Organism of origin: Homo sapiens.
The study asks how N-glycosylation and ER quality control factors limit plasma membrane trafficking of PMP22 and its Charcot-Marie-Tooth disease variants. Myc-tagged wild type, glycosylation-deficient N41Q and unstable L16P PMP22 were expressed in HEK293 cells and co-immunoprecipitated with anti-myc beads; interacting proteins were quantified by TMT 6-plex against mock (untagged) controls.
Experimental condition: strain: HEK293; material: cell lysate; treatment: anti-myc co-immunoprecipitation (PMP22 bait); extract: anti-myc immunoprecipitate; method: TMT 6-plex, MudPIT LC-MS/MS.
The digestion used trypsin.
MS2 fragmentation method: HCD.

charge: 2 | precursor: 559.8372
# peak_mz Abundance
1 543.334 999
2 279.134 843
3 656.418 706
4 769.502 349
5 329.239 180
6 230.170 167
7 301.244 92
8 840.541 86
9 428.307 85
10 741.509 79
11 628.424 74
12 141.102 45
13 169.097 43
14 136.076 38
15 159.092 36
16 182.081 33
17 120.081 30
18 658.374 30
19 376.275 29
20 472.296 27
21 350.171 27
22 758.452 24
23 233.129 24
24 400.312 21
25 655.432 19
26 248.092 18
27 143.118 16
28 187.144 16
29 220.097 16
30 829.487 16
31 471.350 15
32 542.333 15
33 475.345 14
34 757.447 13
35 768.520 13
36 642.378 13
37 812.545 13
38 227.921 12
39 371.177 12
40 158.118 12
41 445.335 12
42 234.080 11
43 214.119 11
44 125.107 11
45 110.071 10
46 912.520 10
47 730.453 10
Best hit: [TMT6plex]-VVDLLAPY
How sure: almost certain
PTMs: a TMT 6/10/11-plex tag on the N-terminus | Calculated monoisotopic mass: 1117.6586 Da | Matched intensity: 89% | Bonds covered: 7 of 7 | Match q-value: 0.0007 | Protein match: ATP synthase F(1) complex subunit beta, mitochondrial (ATP5F1B, P06576) | Residues: 189-196 | Order not fixed by the main ion series: none
Peak identities: 543.33 = b3, 279.13 = y2, 656.42 = b4, 769.50 = b5, 329.24 = b1, 230.17 = cleaved tag, 301.24 = a1, 840.54 = b6, 428.31 = b2, 741.51 = a5, 628.42 = a4, 141.10 = int. AP-CO, 169.10 = int. AP, 136.08 = imm(Y), 182.08 = y1, 350.17 = y3, 400.31 = a2, 812.55 = a6